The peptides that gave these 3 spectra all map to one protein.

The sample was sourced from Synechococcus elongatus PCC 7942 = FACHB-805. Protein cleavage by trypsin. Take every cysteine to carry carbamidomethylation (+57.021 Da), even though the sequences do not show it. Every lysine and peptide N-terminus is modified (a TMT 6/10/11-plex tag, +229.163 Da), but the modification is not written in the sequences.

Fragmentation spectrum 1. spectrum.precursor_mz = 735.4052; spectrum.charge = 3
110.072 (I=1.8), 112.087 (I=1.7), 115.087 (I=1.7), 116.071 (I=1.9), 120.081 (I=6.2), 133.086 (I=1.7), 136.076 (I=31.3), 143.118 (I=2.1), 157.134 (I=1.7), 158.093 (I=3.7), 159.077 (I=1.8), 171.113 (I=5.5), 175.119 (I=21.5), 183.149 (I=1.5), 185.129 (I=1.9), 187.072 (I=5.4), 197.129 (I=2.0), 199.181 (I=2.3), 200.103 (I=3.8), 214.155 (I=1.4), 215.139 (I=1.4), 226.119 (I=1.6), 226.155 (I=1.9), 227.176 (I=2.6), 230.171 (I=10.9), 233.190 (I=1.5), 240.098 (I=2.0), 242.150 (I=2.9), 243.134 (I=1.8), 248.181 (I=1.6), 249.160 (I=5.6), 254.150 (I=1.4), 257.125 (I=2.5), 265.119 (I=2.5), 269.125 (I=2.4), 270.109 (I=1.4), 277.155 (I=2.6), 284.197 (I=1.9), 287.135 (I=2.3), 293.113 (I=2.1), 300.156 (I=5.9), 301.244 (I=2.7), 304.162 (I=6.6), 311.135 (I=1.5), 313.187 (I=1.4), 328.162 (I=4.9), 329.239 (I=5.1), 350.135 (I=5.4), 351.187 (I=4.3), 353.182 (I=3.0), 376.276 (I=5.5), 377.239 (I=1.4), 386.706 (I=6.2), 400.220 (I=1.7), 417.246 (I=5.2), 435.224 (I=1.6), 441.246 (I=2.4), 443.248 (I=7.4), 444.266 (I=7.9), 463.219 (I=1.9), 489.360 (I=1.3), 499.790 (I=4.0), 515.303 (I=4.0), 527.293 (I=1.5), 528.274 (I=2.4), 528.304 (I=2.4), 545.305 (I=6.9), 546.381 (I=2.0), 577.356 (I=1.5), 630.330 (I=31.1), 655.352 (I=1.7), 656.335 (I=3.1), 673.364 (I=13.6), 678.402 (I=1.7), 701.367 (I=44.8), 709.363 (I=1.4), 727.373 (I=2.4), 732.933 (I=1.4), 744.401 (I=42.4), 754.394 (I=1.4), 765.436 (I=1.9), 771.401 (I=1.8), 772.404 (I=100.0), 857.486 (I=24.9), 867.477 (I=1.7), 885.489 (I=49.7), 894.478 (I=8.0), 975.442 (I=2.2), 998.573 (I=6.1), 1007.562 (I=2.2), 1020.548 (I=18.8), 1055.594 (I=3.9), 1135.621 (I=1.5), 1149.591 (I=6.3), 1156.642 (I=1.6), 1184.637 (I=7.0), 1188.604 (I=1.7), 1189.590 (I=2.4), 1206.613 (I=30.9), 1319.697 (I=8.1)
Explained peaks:
- y1 +R, 175.119
- y2 +E, 304.162
- y3 +L, 417.246
- y4 +Q, 545.305
- y5 +Q, 673.364
- y6 +A, 744.401
- y7 +I, 857.486
- y8 +Y, 1020.548
- y9 +E, 1149.591
- y10 +G, 1206.613
- y11 +L, 1319.697
- b1 +V, 329.239
- b2 +D, 444.266
- b3 +A, 515.303
- b4 +D, 630.330
- b5 +A, 701.367
- b6 +A, 772.404
- b7 +L, 885.489
- b8 +L, 998.573
- b9 +G, 1055.594
- b10 +E, 1184.637
- y1-NH3, 158.093
- y2-NH3, 287.135
- y3-NH3, 400.220
- y4-H2O, 527.293
- y4-NH3, 528.274
- y5-H2O, 655.352
- y5-NH3, 656.335
- y6-NH3, 727.373
- y10-H2O, 1188.604
- y10-NH3, 1189.590
- b6-H2O, 754.394
- b7-H2O, 867.477
- a1, 301.244
- a10, 1156.642
- internal-LG-CO, 143.118
- internal-AL-CO, 157.134
- internal-DA-CO, 159.077
- internal-LG, 171.113
- internal-AL, 185.129
- internal-DA, 187.072
- internal-LL-CO, 199.181
- internal-AQ, 200.103
- internal-QL-CO, 214.155
- internal-LE-CO, 215.139
- internal-LL, 227.176
- internal-QL, 242.150
- internal-LE, 243.134
- internal-YI-CO, 249.160
- internal-QQ, 257.125
- internal-EY-CO, 265.119
- internal-YI, 277.155
- internal-LLG, 284.197
- internal-EY, 293.113
- internal-LGE, 300.156
- internal-IAQ, 313.187
- internal-AQQ, 328.162
- internal-GEY, 350.135
- internal-IAQQ, 441.246
- internal-LGEY, 463.219
- R-NH3 immonium, 112.087
- Y immonium, 136.076
- intact tag, 230.171
Likeliest peptide: VDADAALLGEYIAQQLER (confidence 0.90)

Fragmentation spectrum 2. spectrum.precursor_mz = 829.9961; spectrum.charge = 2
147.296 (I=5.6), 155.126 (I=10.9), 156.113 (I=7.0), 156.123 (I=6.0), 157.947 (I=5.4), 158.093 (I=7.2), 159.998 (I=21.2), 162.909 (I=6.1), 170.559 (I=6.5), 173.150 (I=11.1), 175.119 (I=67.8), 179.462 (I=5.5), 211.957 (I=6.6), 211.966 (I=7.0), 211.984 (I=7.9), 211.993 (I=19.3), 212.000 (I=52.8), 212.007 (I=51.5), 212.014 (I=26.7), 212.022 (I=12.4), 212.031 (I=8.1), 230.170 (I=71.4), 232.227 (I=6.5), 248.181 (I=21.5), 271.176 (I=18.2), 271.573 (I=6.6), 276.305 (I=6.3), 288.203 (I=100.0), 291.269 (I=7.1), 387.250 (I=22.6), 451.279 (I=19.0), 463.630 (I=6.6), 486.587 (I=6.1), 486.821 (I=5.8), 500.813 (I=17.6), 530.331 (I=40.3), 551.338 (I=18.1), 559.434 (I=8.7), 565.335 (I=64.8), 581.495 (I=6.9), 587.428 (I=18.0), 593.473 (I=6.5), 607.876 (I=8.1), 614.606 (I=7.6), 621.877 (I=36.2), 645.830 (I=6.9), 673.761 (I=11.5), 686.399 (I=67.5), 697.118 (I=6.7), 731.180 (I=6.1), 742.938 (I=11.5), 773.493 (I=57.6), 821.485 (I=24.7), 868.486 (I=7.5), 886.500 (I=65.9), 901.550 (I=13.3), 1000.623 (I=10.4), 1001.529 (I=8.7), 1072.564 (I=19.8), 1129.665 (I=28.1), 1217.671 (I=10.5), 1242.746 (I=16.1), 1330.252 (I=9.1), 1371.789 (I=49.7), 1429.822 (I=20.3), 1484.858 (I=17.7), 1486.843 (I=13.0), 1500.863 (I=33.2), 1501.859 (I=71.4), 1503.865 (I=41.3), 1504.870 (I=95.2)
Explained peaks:
- y1 +R, 175.119
- y2 +I, 288.203
- y4 +LE, 530.331
- y7 +QVE, 886.500
- y8 +D, 1001.529
- y9 +A, 1072.564
- b1 +K, 587.428
- b3 +AD, 773.493
- b4 +Q, 901.550
- b5 +V, 1000.623
- b5 2+, 500.813
- b6 +E, 1129.665
- b6 2+, 565.335
- b7 +L, 1242.746
- b7 2+, 621.877
- b8 +E, 1371.789
- b8 2+, 686.399
- b9 2+ +I, 742.938
- y1-NH3, 158.093
- y2-NH3, 271.176
- y7-H2O, 868.486
- a1, 559.434
- p-NH3 2+, 821.485
- intact tag, 230.170
Likeliest peptide: KADQVELEIR (confidence 0.99)

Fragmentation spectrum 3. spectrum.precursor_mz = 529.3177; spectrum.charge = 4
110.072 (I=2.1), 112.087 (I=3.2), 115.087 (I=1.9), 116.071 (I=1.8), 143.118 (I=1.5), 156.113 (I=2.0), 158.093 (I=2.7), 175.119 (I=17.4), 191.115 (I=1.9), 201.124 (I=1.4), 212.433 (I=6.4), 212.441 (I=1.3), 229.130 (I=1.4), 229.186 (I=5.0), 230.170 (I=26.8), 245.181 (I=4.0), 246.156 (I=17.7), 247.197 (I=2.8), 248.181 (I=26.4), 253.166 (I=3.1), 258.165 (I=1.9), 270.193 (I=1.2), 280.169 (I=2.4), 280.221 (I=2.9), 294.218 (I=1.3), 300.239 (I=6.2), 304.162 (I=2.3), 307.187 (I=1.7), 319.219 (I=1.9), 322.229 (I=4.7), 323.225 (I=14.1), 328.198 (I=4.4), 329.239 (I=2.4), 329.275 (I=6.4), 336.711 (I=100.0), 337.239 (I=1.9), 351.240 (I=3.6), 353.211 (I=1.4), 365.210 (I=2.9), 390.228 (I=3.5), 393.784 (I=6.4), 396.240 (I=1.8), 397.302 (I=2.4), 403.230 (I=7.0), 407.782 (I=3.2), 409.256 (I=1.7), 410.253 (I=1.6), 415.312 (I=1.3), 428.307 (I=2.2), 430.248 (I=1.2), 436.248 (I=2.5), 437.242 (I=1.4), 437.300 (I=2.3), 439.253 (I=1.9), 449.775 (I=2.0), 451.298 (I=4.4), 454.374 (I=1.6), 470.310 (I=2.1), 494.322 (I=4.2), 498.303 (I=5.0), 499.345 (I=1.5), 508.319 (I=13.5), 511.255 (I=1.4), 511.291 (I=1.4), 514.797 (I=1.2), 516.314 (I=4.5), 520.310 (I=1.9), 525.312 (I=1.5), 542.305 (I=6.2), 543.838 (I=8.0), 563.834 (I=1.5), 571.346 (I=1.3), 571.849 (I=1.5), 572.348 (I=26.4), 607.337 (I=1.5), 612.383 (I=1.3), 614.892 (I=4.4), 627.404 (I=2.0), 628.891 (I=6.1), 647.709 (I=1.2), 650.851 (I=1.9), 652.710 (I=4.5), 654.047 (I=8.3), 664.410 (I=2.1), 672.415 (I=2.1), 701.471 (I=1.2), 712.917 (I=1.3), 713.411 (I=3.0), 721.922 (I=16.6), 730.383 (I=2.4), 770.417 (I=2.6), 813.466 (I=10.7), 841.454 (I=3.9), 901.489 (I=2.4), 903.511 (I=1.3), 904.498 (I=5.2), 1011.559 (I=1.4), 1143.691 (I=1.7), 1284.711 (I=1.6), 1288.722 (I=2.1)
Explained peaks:
- y1 +R, 175.119
- y2 +E, 304.162
- y3 +V, 403.230
- y4 2+ +R, 280.169
- y5 +I, 672.415
- y5 2+, 336.711
- y9 2+, 514.797
- y11 2+ +NA, 607.337
- y12 2+ +S, 650.851
- b1 2+ +K, 294.218
- b2 +N, 701.471
- b2 2+, 351.240
- b3 2+ +L, 407.782
- b4 2+ +S, 451.298
- b5 2+ +N, 508.319
- b6 2+ +A, 543.838
- b7 +G, 1143.691
- b7 2+, 572.348
- b8 2+ +I, 628.891
- b9 2+ +A, 664.410
- b10 2+ +D, 721.922
- b12 3+ +IR, 571.346
- y1-NH3, 158.093
- y4-NH3, 542.305
- y5-NH3 2+, 328.198
- y6-NH3, 770.417
- y7-NH3, 841.454
- y9-NH3, 1011.559
- b7-NH3 2+, 563.834
- b10-H2O 2+, 712.917
- b10-NH3 2+, 713.411
- internal-LS, 201.124
- internal-IR, 270.193
- internal-IRVE, 498.303
- R-NH3 immonium, 112.087
- intact tag, 230.170
Likeliest peptide: KNLSNAGIADIRVER (confidence 0.99)
Probably mixed in: VVAQADAR, charge 2, m/z 529.81; its peaks: y2 246.156, b2 428.307, b3 499.345, b4 627.404, y7 730.383, b6 813.466

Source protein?
Small ribosomal subunit protein uS3 (rpsC, Q31L13).

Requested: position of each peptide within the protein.
KNLSNAGIADIRVER (45-59), KADQVELEIR (60-69), VDADAALLGEYIAQQLER (112-129).

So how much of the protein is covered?
43 of its 244 residues (18%).